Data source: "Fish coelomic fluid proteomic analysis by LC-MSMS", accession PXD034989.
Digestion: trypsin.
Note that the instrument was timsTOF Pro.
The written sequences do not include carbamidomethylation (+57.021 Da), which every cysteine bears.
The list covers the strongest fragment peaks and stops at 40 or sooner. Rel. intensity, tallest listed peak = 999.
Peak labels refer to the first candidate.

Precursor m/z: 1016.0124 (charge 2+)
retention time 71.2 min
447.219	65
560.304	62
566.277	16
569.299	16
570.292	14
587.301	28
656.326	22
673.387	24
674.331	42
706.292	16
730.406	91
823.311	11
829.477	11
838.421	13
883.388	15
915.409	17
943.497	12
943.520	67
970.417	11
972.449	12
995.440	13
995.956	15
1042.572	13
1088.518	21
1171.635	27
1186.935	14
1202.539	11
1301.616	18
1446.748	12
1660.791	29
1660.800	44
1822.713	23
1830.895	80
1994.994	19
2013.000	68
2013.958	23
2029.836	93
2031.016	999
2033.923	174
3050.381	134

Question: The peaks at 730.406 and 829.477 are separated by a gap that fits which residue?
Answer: Observed difference: 99.071. Matching residue: valine (V). Residue mass: 99.068.

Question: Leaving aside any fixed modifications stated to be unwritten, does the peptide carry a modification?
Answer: Nope.

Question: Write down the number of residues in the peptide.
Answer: 21 amino acid residues.

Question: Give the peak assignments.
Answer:
| m/z | ion |
|---|---|
| 447.219 | y5 |
| 560.304 | y6 +L |
| 673.387 | y7 +I |
| 730.406 | y8 +G |
| 829.477 | y9 +V |
| 943.520 | y10 +N |
| 1042.572 | y11 +V |
| 1171.635 | y12 +E |
| 1660.800 | y17 |
| 1830.895 | y19 +GL |
| 587.301 | b6 |
| 674.331 | b7 +S |
| 1088.518 | b11 |
| 1202.539 | b12 +N |
| 1301.616 | b13 +V |
| 569.299 | b6-18 |
| 656.326 | b7-18 |
| 2031.016 | precursor |

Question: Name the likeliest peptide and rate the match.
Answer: SLGLSESGEEVNVGILGEGGK (confidence 99%)